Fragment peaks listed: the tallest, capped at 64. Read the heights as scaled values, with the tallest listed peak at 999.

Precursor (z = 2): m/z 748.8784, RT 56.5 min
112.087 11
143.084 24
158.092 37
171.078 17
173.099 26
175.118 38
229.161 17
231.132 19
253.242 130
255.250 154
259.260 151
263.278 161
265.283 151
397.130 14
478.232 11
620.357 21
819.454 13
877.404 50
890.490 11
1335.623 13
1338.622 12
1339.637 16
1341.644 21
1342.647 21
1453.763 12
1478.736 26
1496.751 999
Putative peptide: (+304.21)-SLDGAAAESTDR
Assignment confidence: 90%
Molecular formula: C54[13C]7H102N16[15N]2O25 | Monoisotopic mass: 1495.7439 Da | Share of listed intensity explained: 55% | Protein match: Protein 4.1 (Epb41, A0A9J7GPB4) | Residues: 542-553 | Protein's organism: Cricetulus griseus | Observed mass: 1495.742 Da | Residues the ladder does not order: S1-D3, G4-A6, S9-D11
Peak identities: 175.12: y_1, 478.23: y_4, 877.40: y_9, 620.36: b_3, 819.45: b_6, 890.49: b_7, 158.09: y_1-NH3, 1496.75: precursor, 112.09: immonium R-NH3

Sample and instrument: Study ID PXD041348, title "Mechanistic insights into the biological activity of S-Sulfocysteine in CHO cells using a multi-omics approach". The biological source of the sample is Cricetulus griseus. Recorded for this sample: run type: fraction series; strain: CHO-K1 GS; material: cells; extract: tryptic peptides, high pH reversed-phase fraction; fraction: fraction 1. Digestion of the proteins employed trypsin. The instrument used was timsTOF Pro.